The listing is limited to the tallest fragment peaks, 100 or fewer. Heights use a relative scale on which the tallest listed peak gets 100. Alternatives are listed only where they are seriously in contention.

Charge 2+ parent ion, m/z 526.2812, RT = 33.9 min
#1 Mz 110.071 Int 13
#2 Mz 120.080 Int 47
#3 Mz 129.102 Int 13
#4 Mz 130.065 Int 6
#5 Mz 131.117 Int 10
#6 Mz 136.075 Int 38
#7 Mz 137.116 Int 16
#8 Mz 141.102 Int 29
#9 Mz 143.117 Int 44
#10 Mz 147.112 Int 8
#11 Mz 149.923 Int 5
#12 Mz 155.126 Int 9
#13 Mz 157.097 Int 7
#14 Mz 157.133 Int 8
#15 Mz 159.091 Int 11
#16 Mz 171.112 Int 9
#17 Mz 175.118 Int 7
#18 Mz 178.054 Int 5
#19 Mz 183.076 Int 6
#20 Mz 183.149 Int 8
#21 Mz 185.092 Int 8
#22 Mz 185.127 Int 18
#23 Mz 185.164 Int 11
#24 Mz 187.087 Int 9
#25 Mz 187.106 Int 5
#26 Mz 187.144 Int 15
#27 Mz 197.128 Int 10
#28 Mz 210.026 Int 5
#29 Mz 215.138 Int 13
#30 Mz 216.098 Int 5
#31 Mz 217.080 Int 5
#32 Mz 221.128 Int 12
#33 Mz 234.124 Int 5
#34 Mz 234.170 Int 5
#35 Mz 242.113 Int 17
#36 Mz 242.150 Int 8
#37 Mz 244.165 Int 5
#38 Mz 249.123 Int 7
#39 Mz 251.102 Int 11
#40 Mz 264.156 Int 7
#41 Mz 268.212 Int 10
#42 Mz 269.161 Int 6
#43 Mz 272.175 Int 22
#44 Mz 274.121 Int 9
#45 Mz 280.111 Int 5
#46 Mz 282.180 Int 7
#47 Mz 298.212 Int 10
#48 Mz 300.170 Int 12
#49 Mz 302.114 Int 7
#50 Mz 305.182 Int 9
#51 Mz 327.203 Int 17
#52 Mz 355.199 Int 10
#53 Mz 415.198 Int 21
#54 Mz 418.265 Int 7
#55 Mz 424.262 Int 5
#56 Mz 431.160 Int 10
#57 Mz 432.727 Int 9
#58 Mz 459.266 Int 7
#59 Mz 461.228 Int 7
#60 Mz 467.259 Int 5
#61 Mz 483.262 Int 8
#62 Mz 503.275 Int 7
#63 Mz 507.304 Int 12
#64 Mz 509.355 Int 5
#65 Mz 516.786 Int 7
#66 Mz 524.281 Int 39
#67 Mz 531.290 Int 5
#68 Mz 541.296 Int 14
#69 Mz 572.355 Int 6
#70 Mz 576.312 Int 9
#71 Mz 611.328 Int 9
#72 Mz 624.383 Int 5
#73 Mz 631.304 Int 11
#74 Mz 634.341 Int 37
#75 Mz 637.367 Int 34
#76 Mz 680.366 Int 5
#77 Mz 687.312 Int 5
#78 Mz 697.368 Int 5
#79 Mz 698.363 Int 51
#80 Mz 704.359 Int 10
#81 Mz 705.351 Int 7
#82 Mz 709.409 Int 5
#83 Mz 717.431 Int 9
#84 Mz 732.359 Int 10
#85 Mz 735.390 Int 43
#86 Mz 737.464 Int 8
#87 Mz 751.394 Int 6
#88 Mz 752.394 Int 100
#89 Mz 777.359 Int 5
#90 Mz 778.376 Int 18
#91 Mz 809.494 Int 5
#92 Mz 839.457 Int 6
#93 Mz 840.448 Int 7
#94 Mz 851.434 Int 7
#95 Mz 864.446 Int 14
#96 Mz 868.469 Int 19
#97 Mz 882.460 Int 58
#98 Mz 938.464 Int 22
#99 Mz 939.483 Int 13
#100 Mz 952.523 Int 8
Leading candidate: LWDIGGQPR[Label:13C(6)15N(4)]
Chance of being right: 0.50
Alternative assignments: IWDIGGQPR[Label:13C(6)15N(4)] (confidence 0.50)
Precursor neutral mass: 1050.548 Da
Peak annotations under the best match: 185.127: y1; 282.180: y2; 467.259: y4; 524.281: y5; 637.367: y6; 752.394: y7; 938.464: y8; 300.170: b2; 415.198: b3; 461.228: y8-NH3 2+; 272.175: a2; 159.091: imm. W

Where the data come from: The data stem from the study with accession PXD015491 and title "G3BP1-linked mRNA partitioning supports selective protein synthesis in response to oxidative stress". Organism: Homo sapiens. Experimental condition: strain: PC-3; material: cells; extract: streptavidin pull-down of APEX-biotinylated proteins; silac mix: light empty-vector APEX control and heavy APEX-G3BP1. The peptides come from proteins digested with trypsin. Instrument = Orbitrap Fusion Lumos; fragmentation = HCD.